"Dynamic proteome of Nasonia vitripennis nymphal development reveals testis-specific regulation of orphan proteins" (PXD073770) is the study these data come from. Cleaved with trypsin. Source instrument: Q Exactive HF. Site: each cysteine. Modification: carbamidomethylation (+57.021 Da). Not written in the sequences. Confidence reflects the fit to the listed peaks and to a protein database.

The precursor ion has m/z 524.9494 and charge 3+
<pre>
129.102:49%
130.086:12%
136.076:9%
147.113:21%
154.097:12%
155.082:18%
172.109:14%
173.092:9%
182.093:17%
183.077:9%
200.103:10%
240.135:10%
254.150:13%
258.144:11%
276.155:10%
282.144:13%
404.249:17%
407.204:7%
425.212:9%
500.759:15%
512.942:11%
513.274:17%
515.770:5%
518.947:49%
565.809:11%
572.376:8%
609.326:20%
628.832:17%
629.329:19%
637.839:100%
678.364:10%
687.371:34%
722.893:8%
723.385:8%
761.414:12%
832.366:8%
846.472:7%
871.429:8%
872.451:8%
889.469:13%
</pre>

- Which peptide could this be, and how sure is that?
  {"QAVGSLQQNKDKEK": "near certain"}

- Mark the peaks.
  y1-H2O+ at 129.102; y1-NH3+ at 130.086; y1+ at 147.113; a2+ at 172.109; b2-H2O+ at 182.093; b2-NH3+ at 183.077; b2+ at 200.103; y2-H2O+ at 258.144; y2+ at 276.155; b3-NH3+ at 282.144; y3+ at 404.249; b5-H2O+ at 425.212; y8-NH3++ at 500.759; parent-H2O+++ at 518.947; y9++ at 565.809; y10++ at 609.326; y11-H2O++ at 628.832; y11-NH3++ at 629.329; y11++ at 637.839; y12-H2O++ at 678.364; y12++ at 687.371; y13++ at 722.893; y6+ at 761.414; y7-NH3+ at 872.451; y7+ at 889.469

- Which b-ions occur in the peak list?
  b2.

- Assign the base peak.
  The peak at m/z 637.839 is assigned to y11++, which represents the last 11 residues (GSLQQNKDKEK), charge 2+.

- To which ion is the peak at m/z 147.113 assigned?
  Identity of m/z 147.113: y1+ - the last residue (K), charge 1+.